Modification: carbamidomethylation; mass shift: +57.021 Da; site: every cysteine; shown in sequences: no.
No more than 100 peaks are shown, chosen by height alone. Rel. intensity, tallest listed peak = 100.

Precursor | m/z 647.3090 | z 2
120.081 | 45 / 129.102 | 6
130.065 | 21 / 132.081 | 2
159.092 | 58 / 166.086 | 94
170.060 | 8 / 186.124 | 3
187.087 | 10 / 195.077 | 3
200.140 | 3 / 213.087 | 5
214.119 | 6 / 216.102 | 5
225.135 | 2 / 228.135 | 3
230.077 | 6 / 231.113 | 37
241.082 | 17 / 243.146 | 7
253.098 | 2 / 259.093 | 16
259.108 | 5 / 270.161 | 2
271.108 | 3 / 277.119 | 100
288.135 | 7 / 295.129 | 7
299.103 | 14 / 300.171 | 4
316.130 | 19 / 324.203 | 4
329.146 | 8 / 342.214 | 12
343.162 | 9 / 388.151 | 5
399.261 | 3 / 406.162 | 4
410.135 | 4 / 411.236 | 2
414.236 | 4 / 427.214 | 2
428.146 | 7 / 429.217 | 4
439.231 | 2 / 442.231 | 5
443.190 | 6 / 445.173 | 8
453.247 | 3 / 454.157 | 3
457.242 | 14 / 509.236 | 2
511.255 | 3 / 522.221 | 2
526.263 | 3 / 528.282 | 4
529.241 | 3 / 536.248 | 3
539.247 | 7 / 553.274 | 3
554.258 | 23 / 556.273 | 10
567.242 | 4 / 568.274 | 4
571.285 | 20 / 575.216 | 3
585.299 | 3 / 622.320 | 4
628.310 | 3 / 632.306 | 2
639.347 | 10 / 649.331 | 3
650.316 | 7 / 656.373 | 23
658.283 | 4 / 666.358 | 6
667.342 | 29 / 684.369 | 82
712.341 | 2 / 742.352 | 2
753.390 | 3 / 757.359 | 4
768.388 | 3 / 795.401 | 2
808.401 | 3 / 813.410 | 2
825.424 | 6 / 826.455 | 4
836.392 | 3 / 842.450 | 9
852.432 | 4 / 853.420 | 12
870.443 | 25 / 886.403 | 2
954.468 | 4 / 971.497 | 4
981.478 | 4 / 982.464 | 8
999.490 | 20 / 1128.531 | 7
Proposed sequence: KNVDNIWEEF
Estimated probability: 0.99
Formula: C59H84N14O19
Calculated mass: 1292.6037 Da
Matched intensity: 73%
Bonds covered: 8 of 9
Protein: Nop domain-containing protein (nol-58, O45012)
Order taken from the database: K1-N2
Peak assignments:
immonium F: 120.081
immonium W: 159.092
y1: 166.086
internal-NV-CO: 186.124
internal-NI-CO: 200.140
internal-NV: 214.119
b2-H2O: 225.135
internal-NI: 228.135
internal-DN: 230.077
internal-EE-H2O: 241.082
b2: 243.146
internal-EE: 259.093
y2-H2O: 277.119
internal-WE-CO: 288.135
y2: 295.129
internal-IW: 300.171
internal-WE: 316.130
b3-H2O: 324.203
internal-NVD: 329.146
b3: 342.214
internal-DNI: 343.162
y3-H2O: 406.162
b7-NH3²⁺: 427.214
internal-IWE: 429.217
b4-H2O: 439.231
internal-VDNI: 442.231
internal-NVDN: 443.190
internal-WEE: 445.173
b4: 457.242
internal-DNIW: 529.241
b5-H2O: 553.274
b5-NH3: 554.258
b5: 571.285
a6: 656.373
b6-H2O: 666.358
b6-NH3: 667.342
b6: 684.369
a7: 842.450
b7-H2O: 852.432
b7-NH3: 853.420
b7: 870.443
a8: 971.497
b8-H2O: 981.478
b8-NH3: 982.464
b8: 999.490
b9: 1128.531

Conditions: The material is from Caenorhabditis elegans. The sample: strain: syp-4::ha(ie29); gfp::cosa-1(meIs8); genotype: HA-tagged SYP-4, GFP-tagged COSA-1; material: meiotic nuclei from germline; time: young adult (48 hours after L1); medium: peptone-enriched nematode growth medium with E. coli OP50; treatment: bait: anti-HA antibody (SYP-4::HA); extract: anti-HA immunoprecipitation, in-gel digestion. The proteins had been digested by chymotrypsin.